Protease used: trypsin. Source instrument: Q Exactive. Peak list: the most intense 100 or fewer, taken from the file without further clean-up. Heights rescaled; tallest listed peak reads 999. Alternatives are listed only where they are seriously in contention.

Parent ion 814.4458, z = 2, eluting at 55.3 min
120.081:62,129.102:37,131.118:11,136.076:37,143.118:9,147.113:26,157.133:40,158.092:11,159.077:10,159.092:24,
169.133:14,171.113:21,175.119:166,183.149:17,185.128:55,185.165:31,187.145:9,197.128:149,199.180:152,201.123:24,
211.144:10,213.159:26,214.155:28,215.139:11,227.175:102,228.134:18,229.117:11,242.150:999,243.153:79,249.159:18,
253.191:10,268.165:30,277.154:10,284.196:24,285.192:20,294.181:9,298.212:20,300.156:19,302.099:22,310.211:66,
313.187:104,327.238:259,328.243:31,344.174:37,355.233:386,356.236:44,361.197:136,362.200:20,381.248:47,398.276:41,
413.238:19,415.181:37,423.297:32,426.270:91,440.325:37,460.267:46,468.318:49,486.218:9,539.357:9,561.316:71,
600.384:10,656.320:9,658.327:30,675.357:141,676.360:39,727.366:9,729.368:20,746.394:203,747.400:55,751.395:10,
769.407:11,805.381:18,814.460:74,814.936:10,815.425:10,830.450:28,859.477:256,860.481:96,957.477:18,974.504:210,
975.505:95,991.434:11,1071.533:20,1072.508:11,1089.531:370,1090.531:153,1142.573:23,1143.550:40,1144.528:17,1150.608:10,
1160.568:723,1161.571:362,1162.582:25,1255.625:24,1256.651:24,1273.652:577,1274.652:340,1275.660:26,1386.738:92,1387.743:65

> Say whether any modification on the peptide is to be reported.
No reportable modification.

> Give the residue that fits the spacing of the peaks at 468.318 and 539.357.
Difference 71.039, in line with alanine (A) (residue mass 71.037).

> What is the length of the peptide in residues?
Residue count: 15.

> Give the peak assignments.
y1 = 175.119, y2 = 361.197, y3 = 460.267, y4 = 561.316, y5 = 675.357, y6 = 746.394, y7 = 859.477, y8 = 974.504, y9 = 1089.531, y10 = 1160.568, y11 = 1273.652, y12 = 1386.738, b3 = 242.150, b4 = 355.233, b5 = 468.318, b6 = 539.357, b8 = 769.407, y1-NH3 = 158.092, y2-NH3 = 344.174, y5-NH3 = 658.327, y6-NH3 = 729.368, y8-NH3 = 957.477, y9-NH3 = 1072.508, y10-NH3 = 1143.550, b8-H2O = 751.395, b12-H2O = 1150.608, a3 = 214.155, a4 = 327.238, a5 = 440.325, internal AL-CO = 157.133, internal AL = 185.128, internal LI-CO = 199.180, internal TV = 201.123, internal LI = 227.175, internal DL = 229.117, internal ALI = 298.212, internal IAD = 300.156, internal ADD = 302.099, internal IIAD = 413.238, internal IADD = 415.181, imm(W) = 159.092, b3 M+1 = 243.153, a4 M+1 = 328.243, b4 M+1 = 356.236, y2 M+1 = 362.200, y5 M+1 = 676.360, y6 M+1 = 747.400, y7 M+1 = 860.481, y8 M+1 = 975.505, y9 M+1 = 1090.531, y10 M+1 = 1161.571, y10 M+2 = 1162.582, y11 M+1 = 1274.652, y11 M+2 = 1275.660, y12 M+1 = 1387.743

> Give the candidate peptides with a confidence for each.
GALIIADDLANTVWR, 0.99

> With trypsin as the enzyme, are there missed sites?
None present.